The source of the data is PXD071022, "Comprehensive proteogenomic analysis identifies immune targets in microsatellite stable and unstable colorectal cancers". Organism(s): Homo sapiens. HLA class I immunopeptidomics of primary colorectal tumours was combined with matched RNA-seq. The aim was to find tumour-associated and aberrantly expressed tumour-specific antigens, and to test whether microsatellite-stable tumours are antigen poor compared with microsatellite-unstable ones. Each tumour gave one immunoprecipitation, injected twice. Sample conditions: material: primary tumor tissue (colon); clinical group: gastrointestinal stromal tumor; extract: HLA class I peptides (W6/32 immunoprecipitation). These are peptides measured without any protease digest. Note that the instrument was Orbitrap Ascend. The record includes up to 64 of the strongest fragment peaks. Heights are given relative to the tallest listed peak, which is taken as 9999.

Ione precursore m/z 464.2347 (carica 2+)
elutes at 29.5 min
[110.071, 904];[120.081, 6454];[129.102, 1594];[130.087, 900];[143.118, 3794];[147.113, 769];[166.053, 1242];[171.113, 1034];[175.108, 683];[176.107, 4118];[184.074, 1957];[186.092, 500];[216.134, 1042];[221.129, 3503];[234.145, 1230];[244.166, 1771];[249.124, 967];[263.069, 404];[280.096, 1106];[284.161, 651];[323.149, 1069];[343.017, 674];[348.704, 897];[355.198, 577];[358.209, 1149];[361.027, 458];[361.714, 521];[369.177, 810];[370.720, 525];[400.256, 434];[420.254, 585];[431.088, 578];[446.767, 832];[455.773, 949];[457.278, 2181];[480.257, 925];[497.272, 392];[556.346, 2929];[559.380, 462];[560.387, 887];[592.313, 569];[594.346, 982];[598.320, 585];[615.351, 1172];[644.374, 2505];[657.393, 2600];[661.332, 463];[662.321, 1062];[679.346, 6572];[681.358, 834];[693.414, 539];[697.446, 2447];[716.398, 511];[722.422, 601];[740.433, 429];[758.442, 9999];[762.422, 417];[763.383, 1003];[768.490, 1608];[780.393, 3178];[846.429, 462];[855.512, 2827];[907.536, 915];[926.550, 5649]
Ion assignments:
| m/z | ion |
|---|---|
| 166.053 | y1 |
| 280.096 | y2 |
| 592.313 | y5 |
| 679.346 | y6 |
| 780.393 | y7 |
| 249.124 | b2 |
| 762.422 | b7 |
| 263.069 | y2-NH3 |
| 615.351 | y6-CH4SO |
| 661.332 | y6-H2O |
| 662.321 | y6-NH3 |
| 716.398 | y7-CH4SO |
| 221.129 | a2 |
| 400.256 | int. SKAL |
| 120.081 | imm(F) |
Peptide call: FTSKALNM[Oxidation] (95%)
Calculated monoisotopic mass: 926.4532 Da
Backbone bonds with an ion: 5 of 7
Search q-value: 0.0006
From protein: Pre-mRNA-processing-splicing factor 8 (PRPF8, Q6P2Q9)
Residues: 264-271
Organism: Homo sapiens
Neutral mass: 926.455 Da
Order taken from the database: K4-L6
Likely interfering peptide: AVTTVVNPK/2 at m/z 464.78, with y1 147.113, b2 171.113, y2 244.166, y3 358.209, y4 457.278, y5 556.346, y6 657.393, y7 758.442